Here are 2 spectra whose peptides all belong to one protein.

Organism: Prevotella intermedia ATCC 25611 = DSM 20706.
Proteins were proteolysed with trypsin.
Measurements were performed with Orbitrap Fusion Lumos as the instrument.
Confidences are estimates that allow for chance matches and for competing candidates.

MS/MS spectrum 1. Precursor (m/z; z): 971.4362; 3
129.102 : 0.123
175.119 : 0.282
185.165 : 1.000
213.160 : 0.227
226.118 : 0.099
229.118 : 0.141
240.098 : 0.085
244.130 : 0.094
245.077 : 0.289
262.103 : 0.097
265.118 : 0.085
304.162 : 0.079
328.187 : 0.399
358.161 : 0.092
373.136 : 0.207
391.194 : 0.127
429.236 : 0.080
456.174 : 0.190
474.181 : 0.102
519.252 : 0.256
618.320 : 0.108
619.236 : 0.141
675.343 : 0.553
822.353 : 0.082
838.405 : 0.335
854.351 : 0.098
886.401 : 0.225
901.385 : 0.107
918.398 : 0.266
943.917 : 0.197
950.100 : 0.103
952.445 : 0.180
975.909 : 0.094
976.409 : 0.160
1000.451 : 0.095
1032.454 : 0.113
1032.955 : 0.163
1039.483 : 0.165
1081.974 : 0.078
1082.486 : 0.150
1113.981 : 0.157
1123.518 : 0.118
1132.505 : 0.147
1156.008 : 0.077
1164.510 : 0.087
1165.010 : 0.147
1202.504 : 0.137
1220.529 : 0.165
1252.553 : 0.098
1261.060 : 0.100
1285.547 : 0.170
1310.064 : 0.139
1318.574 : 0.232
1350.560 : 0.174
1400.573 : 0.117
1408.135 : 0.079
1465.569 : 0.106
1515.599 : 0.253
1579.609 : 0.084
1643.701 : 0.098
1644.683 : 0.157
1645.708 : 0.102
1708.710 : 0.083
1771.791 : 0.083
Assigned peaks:
- 175.119: y1
- 304.162: y2
- 391.194: y3
- 519.252: y4
- 618.320: y5
- 675.343: y6
- 838.405: y7
- 952.445: y8
- 1039.483: y9
- 1202.504: y10
- 1579.609: y13
- 854.351: y14(2+)
- 918.398: y15(2+)
- 975.909: y16(2+)
- 1032.454: y17(2+)
- 1113.981: y18(2+)
- 1164.510: y19(2+)
- 213.160: b2
- 328.187: b3
- 1285.547: y11-CH4SO
- 1400.573: y12-CH4SO
- 1515.599: y13-CH4SO
- 1643.701: y14-CH4SO
- 822.353: y14-CH4SO(2+)
- 1771.791: y15-CH4SO
- 886.401: y15-CH4SO(2+)
- 943.917: y16-CH4SO(2+)
- 1000.451: y17-CH4SO(2+)
- 1132.505: y19-CH4SO(2+)
- 1252.553: b21-H2O(2+)
- 185.165: a2
- 950.100: precursor-CH4SO(3+)
- 229.118: internal-ID
- 244.130: internal-DK
- 245.077: internal-DE
- 265.118: internal-TY
- 358.161: internal-IDE
- 373.136: internal-DEQ
- 474.181: internal-DEQT
- 976.409: y16(2+)+i
- 1032.955: y17(2+)+i
- 1165.010: y19(2+)+i
Potential peptides:
1. VIDEQTYIDKKDDM[Oxidation]M[Dioxidation]SNYGVQSER (0.90)

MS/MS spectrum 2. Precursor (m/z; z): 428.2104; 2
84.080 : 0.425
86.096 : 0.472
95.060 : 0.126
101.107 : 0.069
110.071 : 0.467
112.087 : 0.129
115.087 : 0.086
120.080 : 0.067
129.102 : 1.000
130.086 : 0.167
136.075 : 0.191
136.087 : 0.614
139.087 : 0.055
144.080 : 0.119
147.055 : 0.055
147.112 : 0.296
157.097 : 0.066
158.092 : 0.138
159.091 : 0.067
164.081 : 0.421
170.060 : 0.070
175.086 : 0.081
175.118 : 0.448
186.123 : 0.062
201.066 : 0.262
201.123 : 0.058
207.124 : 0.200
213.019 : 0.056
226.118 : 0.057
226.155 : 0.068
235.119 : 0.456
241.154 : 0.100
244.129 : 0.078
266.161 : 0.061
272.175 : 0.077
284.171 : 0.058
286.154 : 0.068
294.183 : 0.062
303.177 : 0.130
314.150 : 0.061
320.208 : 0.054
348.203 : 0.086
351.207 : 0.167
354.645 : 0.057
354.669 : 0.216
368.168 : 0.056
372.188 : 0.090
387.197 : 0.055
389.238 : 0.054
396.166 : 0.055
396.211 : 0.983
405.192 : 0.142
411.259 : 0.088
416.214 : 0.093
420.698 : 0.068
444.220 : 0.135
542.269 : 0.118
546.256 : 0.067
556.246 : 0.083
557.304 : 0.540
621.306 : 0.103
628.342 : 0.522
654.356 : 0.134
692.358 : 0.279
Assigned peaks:
- 175.118: y1
- 621.306: y5
- 164.081: b1
- 235.119: b2
- 348.203: b3
- 158.092: y1-NH3
- 286.154: y2-H2O
- 444.220: y4-CH4SO
- 557.304: y5-CH4SO
- 628.342: y6-CH4SO
- 136.087: a1
- 207.124: a2
- 320.208: a3
- 396.211: precursor-CH4SO(2+)
- 86.096: imm L/I
- 110.071: imm H
- 112.087: imm R-NH3
Potential peptides:
1. [Delta:H(2)C(2)]-HALM[Oxidation]GER (0.85)

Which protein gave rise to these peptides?
Protein translocase subunit SecA (secA, A0A0T7APW0).

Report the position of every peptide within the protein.
VIDEQTYIDKKDDMMSNYGVQSER (479-502), HALMGER (836-842).

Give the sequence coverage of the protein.
covered=31; length=1118 residues; coverage=3%